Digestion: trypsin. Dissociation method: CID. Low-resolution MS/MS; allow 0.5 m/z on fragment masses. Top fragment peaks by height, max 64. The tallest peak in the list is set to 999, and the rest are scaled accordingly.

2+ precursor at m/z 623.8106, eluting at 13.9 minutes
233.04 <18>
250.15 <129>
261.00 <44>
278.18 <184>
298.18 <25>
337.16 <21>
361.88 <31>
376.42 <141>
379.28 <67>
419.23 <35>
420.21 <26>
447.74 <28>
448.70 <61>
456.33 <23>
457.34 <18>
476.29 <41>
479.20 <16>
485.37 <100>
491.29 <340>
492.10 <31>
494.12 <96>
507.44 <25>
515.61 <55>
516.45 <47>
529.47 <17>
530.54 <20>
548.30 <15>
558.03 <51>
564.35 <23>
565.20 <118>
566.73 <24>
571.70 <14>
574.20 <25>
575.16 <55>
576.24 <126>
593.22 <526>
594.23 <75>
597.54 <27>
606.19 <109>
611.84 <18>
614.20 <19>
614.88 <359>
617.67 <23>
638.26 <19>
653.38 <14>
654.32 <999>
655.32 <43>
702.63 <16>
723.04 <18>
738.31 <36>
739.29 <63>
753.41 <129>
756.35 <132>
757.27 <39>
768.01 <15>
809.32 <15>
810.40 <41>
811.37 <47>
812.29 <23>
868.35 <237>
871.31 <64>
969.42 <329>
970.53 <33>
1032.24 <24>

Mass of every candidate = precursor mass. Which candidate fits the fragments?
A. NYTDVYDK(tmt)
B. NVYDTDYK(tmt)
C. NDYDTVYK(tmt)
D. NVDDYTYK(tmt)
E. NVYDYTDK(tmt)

Choice A, NYTDVYDK(tmt). Ion matches (b and y): 14 for A, 6 for B, 5 for C, 3 for D and 7 for E.

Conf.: very high, 99%
Fragment matches:
* 250.15 = a(2)
* 261.00 = b(2)-NH3
* 278.18 = b(2)
* 376.42 = y(1)
* 379.28 = b(3)
* 485.37 = y(6) 2+
* 491.29 = y(2)
* 492.10 = y(2) M+1
* 494.12 = b(4)
* 565.20 = a(5)
* 566.73 = y(7) 2+
* 575.16 = b(5)-H2O
* 576.24 = b(5)-NH3
* 593.22 = b(5)
* 594.23 = b(5) M+1
* 614.88 = parent-H2O 2+
* 654.32 = y(3)
* 655.32 = y(3) M+1
* 738.31 = b(6)-H2O
* 739.29 = b(6)-NH3
* 753.41 = y(4)
* 756.35 = b(6)
* 757.27 = b(6) M+1
* 868.35 = y(5)
* 871.31 = b(7)
* 969.42 = y(6)
* 970.53 = y(6) M+1